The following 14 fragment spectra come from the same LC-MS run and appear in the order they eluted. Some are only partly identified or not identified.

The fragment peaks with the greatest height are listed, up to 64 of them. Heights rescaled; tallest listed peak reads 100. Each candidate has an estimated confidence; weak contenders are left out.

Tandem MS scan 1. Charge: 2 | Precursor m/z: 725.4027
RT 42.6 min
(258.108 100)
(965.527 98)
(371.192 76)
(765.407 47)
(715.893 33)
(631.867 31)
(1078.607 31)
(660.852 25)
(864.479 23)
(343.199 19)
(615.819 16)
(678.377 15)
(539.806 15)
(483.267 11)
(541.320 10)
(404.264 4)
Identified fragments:
- 404.264: y3 +TRK
- 541.320: y4 +H
- 678.377: y5 +H
- 765.407: y6 +S
- 864.479: y7 +V
- 965.527: y8 +T
- 483.267: y8++
- 1078.607: y9 +I
- 539.806: y9++
- 631.867: y11++ +AL
- 258.108: b3 +ADA
- 371.192: b4 +L
- 343.199: a4
- 715.893: precursor-H2O++
Match: ADALITVSHHTRK via the M+1 peak
How sure: firm, 99%
Other possibilities: none
Mods: none; Molecular formula: C62H105N21O19; Order not shown by the fragments: A1-D2, T11-K13

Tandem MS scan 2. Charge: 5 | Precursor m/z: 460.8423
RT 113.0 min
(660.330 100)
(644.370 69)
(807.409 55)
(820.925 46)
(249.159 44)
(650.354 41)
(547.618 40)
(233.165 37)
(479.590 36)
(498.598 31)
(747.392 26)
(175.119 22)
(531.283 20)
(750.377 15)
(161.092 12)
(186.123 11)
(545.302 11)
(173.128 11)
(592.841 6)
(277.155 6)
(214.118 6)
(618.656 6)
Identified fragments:
- 175.119: y1 +R
- 592.841: y10++
- 650.354: y11++ +D
- 479.590: y12+++ +H
- 747.392: y13++ +G
- 498.598: y13+++
- 820.925: y14++ +F
- 547.618: y14+++
- 618.656: y16+++ +NV
- 161.092: a2
- 186.123: VN-CO internal
- 214.118: VN internal
Match: TSGTVNVFGHDLDREPSALKR via the M+1 peak
How sure: good, 90%
Other possibilities: none
Mods: none; Molecular formula: C98H159N31O33; Order not shown by the fragments: T1-V5, N6-V7, L12-K20

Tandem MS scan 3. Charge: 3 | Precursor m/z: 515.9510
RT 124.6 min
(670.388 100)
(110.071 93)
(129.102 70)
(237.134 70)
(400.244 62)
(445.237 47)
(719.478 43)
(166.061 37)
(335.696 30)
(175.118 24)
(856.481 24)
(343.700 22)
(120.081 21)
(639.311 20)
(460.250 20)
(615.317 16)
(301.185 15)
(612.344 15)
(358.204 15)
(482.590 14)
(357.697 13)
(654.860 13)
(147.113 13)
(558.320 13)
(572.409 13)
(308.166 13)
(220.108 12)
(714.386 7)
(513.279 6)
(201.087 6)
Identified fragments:
- 175.118: y1 +R
- 460.250: y4 +LGD
- 670.388: y6 +PL
- 335.696: y6++
- 654.860: y12++
- 482.590: y13+++ +H
- 237.134: b2 +VH
- 714.386: y13-H2O++
- 110.071: imm(H)
Match: VHMLSIGHPLLGDR via the M+1 peak
How sure: good, 85%
Other possibilities: other (speculative, 15%)
Mods: none; Molecular formula: C68H113N21O18S; Order not shown by the fragments: M3-H8, P9-L10, L11-D13

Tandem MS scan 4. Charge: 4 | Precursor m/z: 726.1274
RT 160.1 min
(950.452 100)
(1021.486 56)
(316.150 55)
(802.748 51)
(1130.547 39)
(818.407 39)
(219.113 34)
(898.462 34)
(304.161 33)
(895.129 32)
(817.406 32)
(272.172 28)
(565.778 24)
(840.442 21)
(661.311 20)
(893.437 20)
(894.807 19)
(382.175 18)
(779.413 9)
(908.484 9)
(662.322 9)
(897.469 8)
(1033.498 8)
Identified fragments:
- 1033.498: y9
- 1130.547: y10 +P
- 565.778: y10++
- 895.129: y25+++
- 219.113: b2 +AF
- 382.175: b3 +Y
Match: AFYLAESGRPGPVVVDIPKDMTNPAEK
How sure: tentative, 55%
Other possibilities: other (tentative, 45%)

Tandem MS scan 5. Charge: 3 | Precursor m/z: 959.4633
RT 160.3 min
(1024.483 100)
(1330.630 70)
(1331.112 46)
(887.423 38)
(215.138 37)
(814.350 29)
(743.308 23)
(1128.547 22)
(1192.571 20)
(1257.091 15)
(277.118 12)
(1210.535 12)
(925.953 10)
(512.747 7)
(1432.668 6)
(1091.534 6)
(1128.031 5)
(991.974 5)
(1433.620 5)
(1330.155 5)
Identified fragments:
- 743.308: y6
- 814.350: y7 +A
- 1024.483: y9 +PL
- 512.747: y9++
- 1210.535: y11 +GE
- 1128.031: y20++
- 1192.571: y21++ +Q(+0.98)
- 1257.091: y22++ +E
- 1330.630: y23++ +F
- 215.138: b2 +TI
- 925.953: b16++
- 277.118: FE internal
Match: TIFEQ(+0.98)SWATKLDKDGEPLATGYSC(+57.02)R via the M+2 peak
How sure: good, 85%
Other possibilities: TIFEQSWATKLDKDGEPLATGYSC(+57.02)R via the M+3 peak (speculative, 5%)
Mods: deamidation on Q5 and carbamidomethylation on C24; Molecular formula: C126H192N32O43S; Order not shown by the fragments: T1-I2, S6-D14, G15-E16, P17-L18, T20-R25

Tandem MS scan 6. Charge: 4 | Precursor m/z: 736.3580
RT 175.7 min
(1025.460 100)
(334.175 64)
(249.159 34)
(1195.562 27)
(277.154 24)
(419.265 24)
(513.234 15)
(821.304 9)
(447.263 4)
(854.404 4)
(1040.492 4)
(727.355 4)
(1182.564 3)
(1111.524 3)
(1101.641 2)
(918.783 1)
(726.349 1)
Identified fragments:
- 726.349: y6
- 854.404: y7 +Q
- 1040.492: y8 +W
- 1111.524: y9 +A
- 1182.564: y10 +A
- 727.355: y13++ +ASI
- 821.304: b7
Match: TYHGC(+57.02)AMPVQTQLASIAAWQDEAHVR via the M+2 peak
How sure: good, 90%
Other possibilities: none
Mods: carbamidomethylation on C5; Molecular formula: C127H194N38O39S2; Order not shown by the fragments: T1-M7, P8-L13, A14-I16, D21-R26

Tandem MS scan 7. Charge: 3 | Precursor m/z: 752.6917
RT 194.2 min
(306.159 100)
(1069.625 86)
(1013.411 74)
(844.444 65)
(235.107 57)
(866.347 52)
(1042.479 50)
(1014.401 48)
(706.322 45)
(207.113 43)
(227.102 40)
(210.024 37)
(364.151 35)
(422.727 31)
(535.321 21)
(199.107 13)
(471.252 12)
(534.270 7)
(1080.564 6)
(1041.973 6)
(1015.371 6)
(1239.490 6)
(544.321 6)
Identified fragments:
- 306.159: y2 +MR
- 534.270: y4 +ID
- 706.322: y6 +GD
- 866.347: y7 +C(+57.02)
- 1013.411: y8 +F
- 1239.490: y10 +PE
- 1041.973: y17++
- 544.321: PPVHL internal
- 1042.479: y17++ iso1
Match: GLPPVHLWNPEFC(+57.02)GDIDMR via the M+3 peak
How sure: good, 85%
Other possibilities: GLPPVHLWN(+0.98)PEFC(+57.02)GDIDMR via the M+2 peak (speculative, 5%)
Mods: carbamidomethylation on C13; Molecular formula: C101H149N27O28S2; Order not shown by the fragments: G1-L2, P3-N9, P10-E11, G14-D15, I16-D17, M18-R19

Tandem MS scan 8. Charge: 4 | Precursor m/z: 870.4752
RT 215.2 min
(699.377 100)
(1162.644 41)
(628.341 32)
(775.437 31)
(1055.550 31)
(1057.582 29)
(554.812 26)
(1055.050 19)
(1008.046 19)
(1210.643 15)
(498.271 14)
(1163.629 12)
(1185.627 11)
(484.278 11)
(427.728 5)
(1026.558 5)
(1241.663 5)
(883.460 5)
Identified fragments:
- 699.377: y6
- 1026.558: y9 +DLV
- 1210.643: y11 +PS
- 1055.050: y20++
- 1241.663: y23++ +LFI
- 498.271: b9++
- 554.812: b10++ +L
- 628.341: b11++ +F
- 1055.550: y20++ iso1
Match: LGMVKTDHILFIASGAFHLSKPSDLVPELQGR via the M+2 peak
How sure: tentative, 60%
Other possibilities: other (tentative, 40%)

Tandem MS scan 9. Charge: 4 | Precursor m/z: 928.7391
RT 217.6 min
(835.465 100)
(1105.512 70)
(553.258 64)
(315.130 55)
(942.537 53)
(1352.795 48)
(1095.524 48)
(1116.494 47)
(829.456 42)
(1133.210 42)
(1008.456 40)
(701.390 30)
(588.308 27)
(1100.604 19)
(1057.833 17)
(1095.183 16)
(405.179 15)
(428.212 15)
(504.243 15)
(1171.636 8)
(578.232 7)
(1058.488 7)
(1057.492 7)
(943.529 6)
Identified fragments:
- 588.308: y5
- 701.390: y6 +L
- 829.456: y7 +Q
- 942.537: y8 +L
- 1100.604: y10 +SA
- 1171.636: y11 +A
- 405.179: b4-H2O
- 504.243: b5-H2O
- 315.130: EQG internal
- 428.212: VDVN internal
Match: ATSYVPGSIASITHKVDVNTLEQGAASALQLNEIGR via the M+1 peak
How sure: tentative, 55%
Other possibilities: other (tentative, 45%)

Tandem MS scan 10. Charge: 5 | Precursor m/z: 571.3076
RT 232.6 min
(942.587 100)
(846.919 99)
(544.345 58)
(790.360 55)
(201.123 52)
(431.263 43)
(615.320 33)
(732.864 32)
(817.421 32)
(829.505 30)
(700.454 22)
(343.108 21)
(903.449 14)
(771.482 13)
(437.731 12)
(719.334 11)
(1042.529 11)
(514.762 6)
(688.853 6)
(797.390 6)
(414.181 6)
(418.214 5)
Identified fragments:
- 431.263: y5
- 544.345: y6 +L
- 771.482: y8 +NL
- 732.864: b13++
- 846.919: b15++ +ID
- 903.449: b16++ +L
- 201.123: y2-NH3
Match: VSAVLQHVHSNYEIDLFQNLLAAAAK via the M+1 peak
How sure: tentative, 60%
Other possibilities: other (tentative, 40%)

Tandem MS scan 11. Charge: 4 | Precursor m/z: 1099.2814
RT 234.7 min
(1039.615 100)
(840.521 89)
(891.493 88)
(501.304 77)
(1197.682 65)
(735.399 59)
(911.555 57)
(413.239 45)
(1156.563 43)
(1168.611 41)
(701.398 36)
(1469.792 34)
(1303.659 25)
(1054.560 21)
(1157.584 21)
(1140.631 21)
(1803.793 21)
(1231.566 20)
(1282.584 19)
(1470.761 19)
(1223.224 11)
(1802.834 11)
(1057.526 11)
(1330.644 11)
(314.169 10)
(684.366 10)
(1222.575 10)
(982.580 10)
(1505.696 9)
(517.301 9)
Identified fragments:
- 501.304: y5
- 735.399: y7 +SF
- 891.493: y9 +GV
- 1054.560: y10 +Y
- 1168.611: y11 +N
- 701.398: b7
- 684.366: b7-NH3
Match: GFNVLGLPC(+57.02)NQFAGQEPGSEKEIQDFC(+57.02)SLNYGVSFPLGSK via the M+3 peak
How sure: tentative, 50%
Other possibilities: other (tentative, 50%)

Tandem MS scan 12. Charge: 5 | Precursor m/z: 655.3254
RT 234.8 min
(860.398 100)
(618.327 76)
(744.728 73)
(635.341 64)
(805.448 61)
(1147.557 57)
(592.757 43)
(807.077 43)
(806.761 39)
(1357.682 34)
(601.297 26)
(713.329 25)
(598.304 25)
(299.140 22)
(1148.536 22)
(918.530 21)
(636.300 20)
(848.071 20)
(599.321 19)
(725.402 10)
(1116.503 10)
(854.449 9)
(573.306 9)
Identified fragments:
- 598.304: y5
- 713.329: y6 +D
- 860.398: y7 +F
- 1147.557: y10 +SSI
- 1357.682: y12 +PL
- 1116.503: y19++
- 618.327: b6
- 601.297: b6-NH3
Match: VLGYNALPLVSC(+57.02)DFNHNPLSSIFDANHTR via the M+1 peak
How sure: good, 90%
Other possibilities: none
Mods: carbamidomethylation on C12; Molecular formula: C145H219N41O44S; Order not shown by the fragments: V1-A6, L7-V10, S11-N17, P18-L19, S20-I22, A25-R29

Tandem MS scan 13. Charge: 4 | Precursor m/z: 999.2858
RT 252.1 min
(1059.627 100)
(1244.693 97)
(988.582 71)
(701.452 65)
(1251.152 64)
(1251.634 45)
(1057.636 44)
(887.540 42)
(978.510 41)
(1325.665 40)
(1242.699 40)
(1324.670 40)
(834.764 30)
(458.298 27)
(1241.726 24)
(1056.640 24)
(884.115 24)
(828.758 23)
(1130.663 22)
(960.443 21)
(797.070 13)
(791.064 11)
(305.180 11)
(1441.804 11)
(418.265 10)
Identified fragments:
- 305.180: y3 +TGK
- 418.265: y4 +L
- 701.452: y7 +GLL
- 887.540: y8 +W
- 988.582: y9 +T
- 1059.627: y10 +A
- 1130.663: y11 +A
- 1244.693: y12 +N
- 1251.152: b23++
- 1324.670: b24++ +F
Match: DALIRDKISTGNWQPHLGNSPSLFVNAATWGLLLTGK via the M+3 peak
How sure: fair, 80%
Other possibilities: other (speculative, 20%)

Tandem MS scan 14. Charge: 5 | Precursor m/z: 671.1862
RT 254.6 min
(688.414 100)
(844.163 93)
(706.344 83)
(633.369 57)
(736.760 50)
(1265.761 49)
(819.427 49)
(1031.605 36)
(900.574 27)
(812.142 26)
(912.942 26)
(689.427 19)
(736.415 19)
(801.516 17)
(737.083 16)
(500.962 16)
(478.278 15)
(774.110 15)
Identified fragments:
- 478.278: y4
- 688.414: y6 +PL
- 900.574: y8 +VI
- 1031.605: y9 +M
- 633.369: y11++ +PH
- 736.415: y19+++
- 774.110: y20+++ +L
- 844.163: y22+++ +PL
- 706.344: b6
- 819.427: b7 +L
Match: M(+15.99)KTTLDLPLLPLRDVVVYPHMVIPLFVGR via the M+3 peak
How sure: fair, 70%
Other possibilities: M(+15.99)KSTIELPLLPLRDVVVYPHMVIPLFVGR via the M+3 peak (speculative, 20%)

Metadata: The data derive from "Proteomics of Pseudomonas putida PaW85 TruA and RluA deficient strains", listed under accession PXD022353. The sample was obtained from Pseudomonas putida KT2440. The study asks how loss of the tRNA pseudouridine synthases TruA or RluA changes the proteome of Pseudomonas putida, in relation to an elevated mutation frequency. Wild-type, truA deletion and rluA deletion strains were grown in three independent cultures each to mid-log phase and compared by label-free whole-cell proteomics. Recorded for this sample: strain: PaW85 (KT2440 isogenic); material: whole cells; genotype: wild type; medium: M9 glucose + casamino acids; time: mid-log phase. Proteins were proteolysed with trypsin. Measurements were performed with LTQ Orbitrap XL as the instrument.